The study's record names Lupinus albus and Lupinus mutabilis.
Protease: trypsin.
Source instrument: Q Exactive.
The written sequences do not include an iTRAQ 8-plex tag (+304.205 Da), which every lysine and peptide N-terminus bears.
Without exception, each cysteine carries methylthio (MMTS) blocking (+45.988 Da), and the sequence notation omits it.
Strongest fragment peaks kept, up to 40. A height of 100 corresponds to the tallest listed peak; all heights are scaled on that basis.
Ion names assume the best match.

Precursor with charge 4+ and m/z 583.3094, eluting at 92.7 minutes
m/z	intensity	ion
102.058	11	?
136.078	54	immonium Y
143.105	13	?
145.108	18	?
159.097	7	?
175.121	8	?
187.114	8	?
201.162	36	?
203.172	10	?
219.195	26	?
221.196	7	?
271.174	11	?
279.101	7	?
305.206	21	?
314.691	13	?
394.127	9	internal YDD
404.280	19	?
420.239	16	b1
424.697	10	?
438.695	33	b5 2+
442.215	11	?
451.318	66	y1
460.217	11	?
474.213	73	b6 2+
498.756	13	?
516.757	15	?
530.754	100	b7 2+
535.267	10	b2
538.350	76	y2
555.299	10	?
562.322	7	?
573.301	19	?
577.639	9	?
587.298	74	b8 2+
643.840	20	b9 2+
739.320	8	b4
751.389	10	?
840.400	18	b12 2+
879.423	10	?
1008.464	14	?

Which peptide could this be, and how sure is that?
DN(deam)GM(ox)HALIIYDDLSK
Reliability: firm, 99%

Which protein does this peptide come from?
ATP synthase subunit alpha (atp1, A0A6A5LDN5, Lupinus albus), residues 262 to 276 (other genes whose proteins hold it: 3).

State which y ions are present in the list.
y1 and y2.

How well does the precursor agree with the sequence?
That is an error of 0.0 ppm, since the calculated m/z is 583.3094.